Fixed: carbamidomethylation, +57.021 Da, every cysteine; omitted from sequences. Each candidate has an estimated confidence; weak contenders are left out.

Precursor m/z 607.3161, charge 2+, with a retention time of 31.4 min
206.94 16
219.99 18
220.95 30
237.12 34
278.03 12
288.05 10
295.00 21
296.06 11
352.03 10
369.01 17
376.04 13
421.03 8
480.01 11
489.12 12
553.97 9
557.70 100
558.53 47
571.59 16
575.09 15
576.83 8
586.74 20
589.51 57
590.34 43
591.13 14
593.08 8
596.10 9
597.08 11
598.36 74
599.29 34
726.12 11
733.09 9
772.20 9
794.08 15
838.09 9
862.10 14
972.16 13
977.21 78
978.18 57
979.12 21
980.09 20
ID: VHDEMLLAASK (prob. 0.99)
PTMs: none; Calculated monoisotopic mass: 1212.6173 Da; Error: +0.3 ppm; Cleavages seen: 6 of 10; Neutral mass: 1212.618 Da; Residues whose order the peaks leave open: M5-L6, A8-K11
Ion assignments:
206.94 16 ?
219.99 18 ?
220.95 30 ?
237.12 34 b(2)
278.03 12 ?
288.05 10 ?
295.00 21 ?
296.06 11 ?
352.03 10 b(3)
369.01 17 ?
376.04 13 y(4)
421.03 8 ?
480.01 11 ?
489.12 12 y(5)
553.97 9 ?
557.70 100 y(10)^2
558.53 47 ?
571.59 16 ?
575.09 15 ?
576.83 8 ?
586.74 20 ?
589.51 57 ?
590.34 43 ?
591.13 14 ?
593.08 8 ?
596.10 9 ?
597.08 11 ?
598.36 74 p-H2O^2
599.29 34 ?
726.12 11 ?
733.09 9 y(7)
772.20 9 ?
794.08 15 ?
838.09 9 b(7)
862.10 14 y(8)
972.16 13 ?
977.21 78 y(9)
978.18 57 y(9)+i
979.12 21 ?
980.09 20 ?

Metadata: The peptides come from proteins digested with trypsin. The method of fragmentation was CID. Expect fragment mass errors of up to 0.5 m/z.